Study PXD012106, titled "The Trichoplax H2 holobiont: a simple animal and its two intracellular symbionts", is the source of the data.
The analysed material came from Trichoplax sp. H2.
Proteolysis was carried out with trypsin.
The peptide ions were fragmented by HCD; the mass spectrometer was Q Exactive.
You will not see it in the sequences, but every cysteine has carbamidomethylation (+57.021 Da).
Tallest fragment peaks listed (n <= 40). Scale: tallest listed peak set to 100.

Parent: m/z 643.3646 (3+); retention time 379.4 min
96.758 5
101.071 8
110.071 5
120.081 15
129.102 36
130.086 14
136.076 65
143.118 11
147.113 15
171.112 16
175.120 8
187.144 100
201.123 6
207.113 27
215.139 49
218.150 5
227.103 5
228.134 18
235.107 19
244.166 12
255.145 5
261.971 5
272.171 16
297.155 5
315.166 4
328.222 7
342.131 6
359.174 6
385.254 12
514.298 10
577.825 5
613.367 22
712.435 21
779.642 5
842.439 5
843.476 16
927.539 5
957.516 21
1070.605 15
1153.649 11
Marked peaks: 147.113: y1 | 244.166: y2 | 1153.649: y10 | 171.112: b2 | 129.102: y1-H2O | 130.086: y1-NH3 | 143.118: a2 | 315.166: internal-GASV | 342.131: internal-PED | 136.076: imm Y
Suggested sequence: IGASVYALPEDLVEVKPK 90%
Formula: C89H146N20O27; Backbone bonds with an ion: 4 of 17; Protein: Fimbrin (TRIADDRAFT_59479, B3S5U5); Order not shown by the fragments: I1-G2, A3-L8, P9-K16
Probable second peptide in the scan: TILNMVVEIPR (2+), giving 175.120: y1 | 215.139: b2 | 272.171: y2 | 328.222: b3 | 385.254: y3 | 514.298: y4 | 613.367: y5 | 712.435: y6 | 843.476: y7 | 957.516: y8 | 1070.605: y9